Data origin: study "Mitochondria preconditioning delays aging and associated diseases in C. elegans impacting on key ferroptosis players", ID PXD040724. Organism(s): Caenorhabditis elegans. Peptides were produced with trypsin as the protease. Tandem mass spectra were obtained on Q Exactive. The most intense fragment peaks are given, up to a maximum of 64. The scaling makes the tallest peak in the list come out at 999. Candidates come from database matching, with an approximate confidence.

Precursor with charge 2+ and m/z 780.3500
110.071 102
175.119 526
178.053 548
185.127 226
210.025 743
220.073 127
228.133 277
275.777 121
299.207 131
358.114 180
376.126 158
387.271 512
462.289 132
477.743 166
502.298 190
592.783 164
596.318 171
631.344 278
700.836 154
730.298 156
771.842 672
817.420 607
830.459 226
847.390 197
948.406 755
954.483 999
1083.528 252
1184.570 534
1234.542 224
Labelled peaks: 175.119 -> y(1), 387.271 -> y(3), 502.298 -> y(4), 631.344 -> y(5), 817.420 -> y(6), 954.483 -> y(7), 477.743 -> y(7)^2+, 1083.528 -> y(8), 1184.570 -> y(9), 592.783 -> y(9)^2+, 376.126 -> b(3), 358.114 -> b(3)-H2O, 220.073 -> a(2), 771.842 -> precursor-NH3^2+, 110.071 -> imm H
Possible peptides:
1. C(cam)SQTEHWEDLVR	very strong, 99%
PTMs: carbamidomethylation on C1
Formula: C65H98N20O23S
Monoisotopic mass: 1558.6834 Da
Bonds covered: 8 of 11
Organism: Caenorhabditis elegans
Order not fixed by the main ion series: C1-Q3, L10-V11